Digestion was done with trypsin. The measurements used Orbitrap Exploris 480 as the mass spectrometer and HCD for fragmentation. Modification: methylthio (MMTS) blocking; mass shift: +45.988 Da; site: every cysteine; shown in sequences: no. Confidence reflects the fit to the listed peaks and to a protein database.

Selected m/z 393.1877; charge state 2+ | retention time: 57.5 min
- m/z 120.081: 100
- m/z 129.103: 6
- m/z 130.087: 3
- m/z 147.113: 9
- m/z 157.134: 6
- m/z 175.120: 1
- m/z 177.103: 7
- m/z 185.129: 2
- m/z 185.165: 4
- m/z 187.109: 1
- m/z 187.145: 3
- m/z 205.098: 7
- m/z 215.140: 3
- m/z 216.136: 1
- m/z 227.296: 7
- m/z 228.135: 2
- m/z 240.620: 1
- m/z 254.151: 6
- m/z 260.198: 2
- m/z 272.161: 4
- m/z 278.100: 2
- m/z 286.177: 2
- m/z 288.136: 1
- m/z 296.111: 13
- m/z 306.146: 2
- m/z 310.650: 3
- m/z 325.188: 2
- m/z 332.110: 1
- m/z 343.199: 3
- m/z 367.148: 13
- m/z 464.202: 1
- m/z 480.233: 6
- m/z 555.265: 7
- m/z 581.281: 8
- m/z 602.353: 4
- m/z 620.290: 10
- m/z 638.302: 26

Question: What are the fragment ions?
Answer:
| m/z | ion |
|---|---|
| 120.081 | imm(F) |
| 129.103 | y(1)-H2O |
| 130.087 | y(1)-NH3 |
| 147.113 | y(1) |
| 157.134 | internal LA-CO |
| 177.103 | a(2) |
| 185.129 | internal LA |
| 187.145 | internal TL-CO |
| 205.098 | b(2) |
| 215.140 | internal TL |
| 240.620 | y(4)++ |
| 254.151 | internal GTL-H2O |
| 272.161 | internal GTL |
| 278.100 | y(2)-H2O |
| 286.177 | internal TLA |
| 288.136 | b(3)-H2O |
| 296.111 | y(2) |
| 306.146 | b(3) |
| 310.650 | y(6)-H2O++ |
| 343.199 | internal GTLA |
| 367.148 | y(3) |
| 480.233 | y(4) |
| 581.281 | y(5) |
| 620.290 | y(6)-H2O |
| 638.302 | y(6) |

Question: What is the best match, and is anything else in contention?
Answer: FGTLACK (confidence 99%)

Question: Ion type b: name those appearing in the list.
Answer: b2 and b3.